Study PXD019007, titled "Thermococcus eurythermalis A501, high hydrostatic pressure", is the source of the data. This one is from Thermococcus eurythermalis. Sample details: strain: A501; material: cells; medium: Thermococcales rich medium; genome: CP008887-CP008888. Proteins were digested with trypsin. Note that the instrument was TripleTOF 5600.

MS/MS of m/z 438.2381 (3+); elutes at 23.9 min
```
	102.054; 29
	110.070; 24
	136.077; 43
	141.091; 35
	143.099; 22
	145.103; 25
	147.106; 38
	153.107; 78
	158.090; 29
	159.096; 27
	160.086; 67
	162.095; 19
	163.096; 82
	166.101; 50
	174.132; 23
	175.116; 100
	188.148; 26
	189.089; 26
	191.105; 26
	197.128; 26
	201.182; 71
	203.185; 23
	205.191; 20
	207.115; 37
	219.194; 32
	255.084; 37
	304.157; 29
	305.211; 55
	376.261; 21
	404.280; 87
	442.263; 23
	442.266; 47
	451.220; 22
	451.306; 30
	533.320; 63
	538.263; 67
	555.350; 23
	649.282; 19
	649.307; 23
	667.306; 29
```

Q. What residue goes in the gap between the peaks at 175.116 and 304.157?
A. The peaks are 129.041 apart, matching glutamate (E) with residue mass 129.043.

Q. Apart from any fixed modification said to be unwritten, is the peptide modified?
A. Yes, it has an iTRAQ 8-plex tag on the N-terminus.

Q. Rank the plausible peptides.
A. (itraq8)-VELESFER
How sure: 0.99

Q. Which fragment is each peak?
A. 102.054 (immonium E); 158.090 (y1-NH3); 175.116 (y1); 304.157 (y2); 305.211 (intact tag); 404.280 (b1); 533.320 (b2); 538.263 (y4); 649.282 (y5-H2O); 667.306 (y5)

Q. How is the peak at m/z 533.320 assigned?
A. mz=533.320; ion=b2; description=the first 2 residues (VE), charge 1+